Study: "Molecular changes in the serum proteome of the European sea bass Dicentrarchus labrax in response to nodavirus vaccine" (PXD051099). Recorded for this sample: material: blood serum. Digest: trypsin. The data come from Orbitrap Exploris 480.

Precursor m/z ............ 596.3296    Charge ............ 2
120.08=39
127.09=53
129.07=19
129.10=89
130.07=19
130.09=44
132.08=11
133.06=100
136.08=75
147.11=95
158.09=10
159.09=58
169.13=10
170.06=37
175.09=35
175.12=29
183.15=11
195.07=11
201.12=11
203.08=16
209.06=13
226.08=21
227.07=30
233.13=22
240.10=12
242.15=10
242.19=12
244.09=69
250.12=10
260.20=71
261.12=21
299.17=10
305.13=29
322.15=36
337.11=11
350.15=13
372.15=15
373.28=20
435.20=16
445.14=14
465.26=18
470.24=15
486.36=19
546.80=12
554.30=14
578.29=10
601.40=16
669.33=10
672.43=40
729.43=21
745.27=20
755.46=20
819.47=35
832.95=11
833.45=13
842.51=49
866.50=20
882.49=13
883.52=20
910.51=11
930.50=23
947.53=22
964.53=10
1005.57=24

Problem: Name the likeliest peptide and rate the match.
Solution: WYINNQIIK
Assignment confidence: near certain
Other contenders: none found

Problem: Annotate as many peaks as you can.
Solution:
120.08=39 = none
127.09=53 = none
129.07=19 = none
129.10=89 = y1-H2O
130.07=19 = none
130.09=44 = y1-NH3
132.08=11 = none
133.06=100 = none
136.08=75 = imm. Y
147.11=95 = y1
158.09=10 = none
159.09=58 = imm. W
169.13=10 = none
170.06=37 = none
175.09=35 = none
175.12=29 = none
183.15=11 = none
195.07=11 = none
201.12=11 = none
203.08=16 = none
209.06=13 = none
226.08=21 = none
227.07=30 = none
233.13=22 = none
240.10=12 = none
242.15=10 = none
242.19=12 = y2-H2O
244.09=69 = none
250.12=10 = none
260.20=71 = y2
261.12=21 = none
299.17=10 = none
305.13=29 = none
322.15=36 = a2
337.11=11 = none
350.15=13 = b2
372.15=15 = none
373.28=20 = y3
435.20=16 = none
445.14=14 = none
465.26=18 = none
470.24=15 = int INNQ
486.36=19 = none
546.80=12 = none
554.30=14 = none
578.29=10 = none
601.40=16 = none
669.33=10 = none
672.43=40 = none
729.43=21 = y6
745.27=20 = none
755.46=20 = none
819.47=35 = none
832.95=11 = none
833.45=13 = none
842.51=49 = y7
866.50=20 = none
882.49=13 = none
883.52=20 = none
910.51=11 = none
930.50=23 = none
947.53=22 = none
964.53=10 = none
1005.57=24 = y8
Probably mixed in: DQQM(+15.99)ADLILK (2+), giving b2 244.09, b3 372.15, y4 486.36, y6 672.43, y7 819.47, y8 947.53